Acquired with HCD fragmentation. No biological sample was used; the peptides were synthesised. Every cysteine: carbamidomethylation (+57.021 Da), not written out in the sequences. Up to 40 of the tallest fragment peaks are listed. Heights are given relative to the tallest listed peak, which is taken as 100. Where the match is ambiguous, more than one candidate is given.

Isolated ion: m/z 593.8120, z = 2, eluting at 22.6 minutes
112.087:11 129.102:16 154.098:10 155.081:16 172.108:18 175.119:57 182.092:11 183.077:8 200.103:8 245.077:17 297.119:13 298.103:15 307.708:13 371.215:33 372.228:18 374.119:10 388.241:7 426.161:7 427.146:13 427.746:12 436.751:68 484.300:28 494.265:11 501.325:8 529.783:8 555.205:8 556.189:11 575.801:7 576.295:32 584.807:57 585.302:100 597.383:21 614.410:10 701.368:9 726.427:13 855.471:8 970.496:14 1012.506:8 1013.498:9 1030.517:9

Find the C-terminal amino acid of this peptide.
The residue is arginine (R).

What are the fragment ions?
* 112.087 = immonium R-NH3
* 172.108 = a2
* 175.119 = y1
* 182.092 = b2-H2O
* 183.077 = b2-NH3
* 200.103 = b2
* 245.077 = DE internal
* 297.119 = b3-H2O
* 298.103 = b3-NH3
* 307.708 = y5++
* 371.215 = y3-NH3
* 372.228 = y6++
* 374.119 = DEE internal
* 388.241 = y3
* 426.161 = b4-H2O
* 427.146 = b4-NH3
* 427.746 = y7-H2O++
* 436.751 = y7++
* 484.300 = y4-NH3
* 494.265 = y8++
* 501.325 = y4
* 529.783 = y9++
* 555.205 = b5-H2O
* 556.189 = b5-NH3
* 584.807 = p-H2O++
* 585.302 = p-NH3++
* 597.383 = y5-NH3
* 614.410 = y5
* 726.427 = y6-NH3
* 855.471 = y7-NH3
* 970.496 = y8-NH3
* 1012.506 = b9

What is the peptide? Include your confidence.
QADEELLGRR
Conf.: 99%
Close rivals: nothing close

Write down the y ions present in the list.
y1, y3, y4, y5, y6, y7, y8 and y9.

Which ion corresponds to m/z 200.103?
The peak at m/z 200.103 belongs to b2, i.e. the first 2 residues (QA), charge 1+.

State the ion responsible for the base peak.
The peak at m/z 585.302 belongs to p-NH3++, i.e. the whole peptide after loss of ammonia.

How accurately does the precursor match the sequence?
That is an error of -0.6 ppm, since the calculated m/z is 593.8124.